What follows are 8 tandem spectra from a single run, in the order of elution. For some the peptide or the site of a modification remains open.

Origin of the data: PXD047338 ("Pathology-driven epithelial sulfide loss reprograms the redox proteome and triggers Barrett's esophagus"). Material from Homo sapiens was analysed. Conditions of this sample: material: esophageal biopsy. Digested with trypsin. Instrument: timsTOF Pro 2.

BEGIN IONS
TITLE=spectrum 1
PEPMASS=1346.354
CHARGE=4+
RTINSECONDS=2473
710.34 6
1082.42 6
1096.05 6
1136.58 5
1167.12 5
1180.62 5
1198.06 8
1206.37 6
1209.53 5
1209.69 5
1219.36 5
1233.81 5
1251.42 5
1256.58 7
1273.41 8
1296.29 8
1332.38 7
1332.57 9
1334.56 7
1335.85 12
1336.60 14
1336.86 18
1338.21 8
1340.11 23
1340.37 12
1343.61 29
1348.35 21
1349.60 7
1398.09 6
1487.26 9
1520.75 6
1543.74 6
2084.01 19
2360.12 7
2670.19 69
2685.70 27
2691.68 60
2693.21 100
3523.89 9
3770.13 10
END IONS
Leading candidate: not identified
Observed mass: 5381.387 Da

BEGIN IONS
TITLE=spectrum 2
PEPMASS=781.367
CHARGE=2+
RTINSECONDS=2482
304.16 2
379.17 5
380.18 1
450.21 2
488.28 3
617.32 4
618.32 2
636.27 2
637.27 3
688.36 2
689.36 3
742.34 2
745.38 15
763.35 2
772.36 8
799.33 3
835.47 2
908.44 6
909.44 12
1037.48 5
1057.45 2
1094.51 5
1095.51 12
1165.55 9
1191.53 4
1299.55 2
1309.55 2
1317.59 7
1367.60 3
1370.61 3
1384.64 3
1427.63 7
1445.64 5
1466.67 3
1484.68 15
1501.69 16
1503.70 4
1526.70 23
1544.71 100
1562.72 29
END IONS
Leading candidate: unidentified
Observed mass: 1560.719 Da

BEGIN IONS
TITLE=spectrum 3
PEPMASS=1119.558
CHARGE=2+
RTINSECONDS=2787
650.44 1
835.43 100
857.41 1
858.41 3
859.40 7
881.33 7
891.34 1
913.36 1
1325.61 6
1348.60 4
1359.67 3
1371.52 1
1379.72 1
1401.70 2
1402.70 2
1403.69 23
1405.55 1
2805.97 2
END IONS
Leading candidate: none found
Observed mass: 2237.101 Da

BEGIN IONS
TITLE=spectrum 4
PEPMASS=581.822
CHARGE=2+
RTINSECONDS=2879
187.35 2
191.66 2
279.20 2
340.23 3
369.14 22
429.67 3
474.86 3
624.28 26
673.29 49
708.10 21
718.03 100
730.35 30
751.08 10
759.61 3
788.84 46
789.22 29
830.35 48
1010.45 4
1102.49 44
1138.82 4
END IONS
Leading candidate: no peptide assigned
Observed mass: 1161.629 Da

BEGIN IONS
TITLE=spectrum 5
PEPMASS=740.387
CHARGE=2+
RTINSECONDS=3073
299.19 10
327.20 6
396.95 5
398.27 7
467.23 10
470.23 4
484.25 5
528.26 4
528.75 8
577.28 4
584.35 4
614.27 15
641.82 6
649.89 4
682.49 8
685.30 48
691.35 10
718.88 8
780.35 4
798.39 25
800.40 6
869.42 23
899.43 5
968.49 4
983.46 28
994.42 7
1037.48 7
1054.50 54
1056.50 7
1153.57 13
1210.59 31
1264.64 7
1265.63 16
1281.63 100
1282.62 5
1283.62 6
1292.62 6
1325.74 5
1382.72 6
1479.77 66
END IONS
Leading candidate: not identified
Observed mass: 1478.759 Da

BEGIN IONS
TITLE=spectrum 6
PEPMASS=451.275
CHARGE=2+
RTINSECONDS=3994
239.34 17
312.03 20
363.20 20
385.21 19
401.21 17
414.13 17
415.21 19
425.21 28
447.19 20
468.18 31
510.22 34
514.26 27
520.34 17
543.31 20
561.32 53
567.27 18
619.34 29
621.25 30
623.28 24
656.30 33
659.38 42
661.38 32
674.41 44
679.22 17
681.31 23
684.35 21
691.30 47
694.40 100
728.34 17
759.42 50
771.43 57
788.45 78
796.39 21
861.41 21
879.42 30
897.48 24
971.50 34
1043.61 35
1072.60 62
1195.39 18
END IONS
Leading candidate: no confident match
Observed mass: 900.535 Da

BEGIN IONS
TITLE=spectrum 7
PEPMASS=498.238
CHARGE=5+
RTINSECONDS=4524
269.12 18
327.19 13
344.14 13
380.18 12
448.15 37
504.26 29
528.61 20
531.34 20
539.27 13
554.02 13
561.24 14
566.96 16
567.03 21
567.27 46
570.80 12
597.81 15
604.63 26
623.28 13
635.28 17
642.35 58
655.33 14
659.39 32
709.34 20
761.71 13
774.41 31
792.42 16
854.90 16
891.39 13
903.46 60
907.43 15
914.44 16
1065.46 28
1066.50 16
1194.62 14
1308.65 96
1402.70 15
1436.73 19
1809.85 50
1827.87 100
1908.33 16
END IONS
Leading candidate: no peptide assigned
Observed mass: 2486.154 Da

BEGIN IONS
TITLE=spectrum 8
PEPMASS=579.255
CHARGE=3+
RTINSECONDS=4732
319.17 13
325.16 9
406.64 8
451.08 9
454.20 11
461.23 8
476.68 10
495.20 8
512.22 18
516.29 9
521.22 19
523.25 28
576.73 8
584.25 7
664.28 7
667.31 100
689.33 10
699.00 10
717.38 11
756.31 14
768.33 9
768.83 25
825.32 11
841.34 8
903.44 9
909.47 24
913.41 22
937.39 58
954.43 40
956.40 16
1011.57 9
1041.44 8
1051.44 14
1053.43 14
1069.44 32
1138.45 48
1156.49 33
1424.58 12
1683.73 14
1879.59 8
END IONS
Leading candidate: no confident match
Observed mass: 1734.743 Da